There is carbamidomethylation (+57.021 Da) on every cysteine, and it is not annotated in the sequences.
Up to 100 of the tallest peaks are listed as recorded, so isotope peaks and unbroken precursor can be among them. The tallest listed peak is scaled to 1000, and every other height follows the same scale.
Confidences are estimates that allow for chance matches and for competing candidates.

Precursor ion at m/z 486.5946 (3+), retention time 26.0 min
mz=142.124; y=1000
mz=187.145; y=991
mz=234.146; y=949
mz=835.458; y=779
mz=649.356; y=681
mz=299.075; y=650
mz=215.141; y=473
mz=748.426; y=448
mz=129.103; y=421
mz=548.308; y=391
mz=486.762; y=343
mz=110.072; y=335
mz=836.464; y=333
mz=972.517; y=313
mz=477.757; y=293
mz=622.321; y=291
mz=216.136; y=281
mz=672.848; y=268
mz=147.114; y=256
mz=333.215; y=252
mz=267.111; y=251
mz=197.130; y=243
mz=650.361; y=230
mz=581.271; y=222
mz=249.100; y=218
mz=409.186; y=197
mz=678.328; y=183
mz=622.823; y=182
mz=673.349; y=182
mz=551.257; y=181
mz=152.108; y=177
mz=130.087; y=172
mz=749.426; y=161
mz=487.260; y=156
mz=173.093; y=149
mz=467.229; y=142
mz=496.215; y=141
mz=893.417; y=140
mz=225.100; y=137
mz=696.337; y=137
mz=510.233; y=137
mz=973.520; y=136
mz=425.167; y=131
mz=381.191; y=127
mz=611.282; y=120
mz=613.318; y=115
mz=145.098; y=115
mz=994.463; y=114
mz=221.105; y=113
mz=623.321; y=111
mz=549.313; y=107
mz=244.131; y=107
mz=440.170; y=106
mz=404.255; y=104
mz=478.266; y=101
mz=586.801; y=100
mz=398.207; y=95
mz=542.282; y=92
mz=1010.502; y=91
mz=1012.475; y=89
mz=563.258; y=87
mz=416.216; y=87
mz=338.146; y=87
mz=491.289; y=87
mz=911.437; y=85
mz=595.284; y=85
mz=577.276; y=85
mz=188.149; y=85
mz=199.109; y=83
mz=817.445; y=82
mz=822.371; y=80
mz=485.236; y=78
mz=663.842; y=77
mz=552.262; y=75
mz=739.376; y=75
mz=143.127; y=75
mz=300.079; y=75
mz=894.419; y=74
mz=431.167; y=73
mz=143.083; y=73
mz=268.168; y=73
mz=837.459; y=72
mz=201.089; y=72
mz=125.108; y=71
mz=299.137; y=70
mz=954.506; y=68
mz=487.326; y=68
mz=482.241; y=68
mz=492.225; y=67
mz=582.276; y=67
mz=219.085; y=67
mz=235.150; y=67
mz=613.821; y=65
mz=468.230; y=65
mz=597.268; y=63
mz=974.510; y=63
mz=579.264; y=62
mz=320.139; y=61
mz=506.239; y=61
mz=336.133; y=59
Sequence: ITAAQ[Deamidated]HSVTGSAVSK
Confidence: 99%
Lower-ranked matches: none
Share of listed intensity explained: 62%; Source protein: Phosphatidylinositol-binding clathrin assembly protein (PICALM, Q13492); Taxon: Homo sapiens; Observed mass: 1456.762 Da; Stretches of unproven order: A4-Q5
Interpreted peaks:
- y_1, 147.11
- y_2, 234.15
- y_3, 333.22
- y_4, 404.26
- y_5, 491.29
- y_6, 548.31
- y_7, 649.36
- y_8, 748.43
- y_9, 835.46
- y_10, 972.52
- y_12 2+, 586.80
- y_13 2+, 622.32
- y_14 2+, 672.85
- b_2, 215.14
- y_1-H2O, 129.10
- y_1-NH3, 130.09
- y_2-H2O, 216.14
- y_9-H2O, 817.45
- y_10-H2O, 954.51
- y_10-H2O 2+, 477.76
- y_11-H2O 2+, 542.28
- y_13-H2O 2+, 613.32
- y_14-H2O 2+, 663.84
- b_2-H2O, 197.13
- b_3-H2O, 268.17
- a_2, 187.15
- internal AA, 143.08
- internal TA-CO, 145.10
- internal TA, 173.09
- internal AQ[Deamidated], 201.09
- internal HS, 225.10
- internal TAA, 244.13
- internal Q[Deamidated]H, 267.11
- internal AQ[Deamidated]H, 338.15
- internal AAQ[Deamidated]H, 409.19
- imm(H), 110.07
- a_2 M+1, 188.15
- y_2 M+1, 235.15
- y_6 M+1, 549.31
- y_13-H2O 2+ M+1, 613.82
- y_13 2+ M+1, 622.82
- y_13 2+ M+2, 623.32
- y_7 M+1, 650.36
- y_14 2+ M+1, 673.35
- y_8 M+1, 749.43
- y_9 M+1, 836.46
- y_10 M+1, 973.52

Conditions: The sample analysed here came from Homo sapiens. Digestion of the proteins employed trypsin. How were the ions fragmented? By HCD.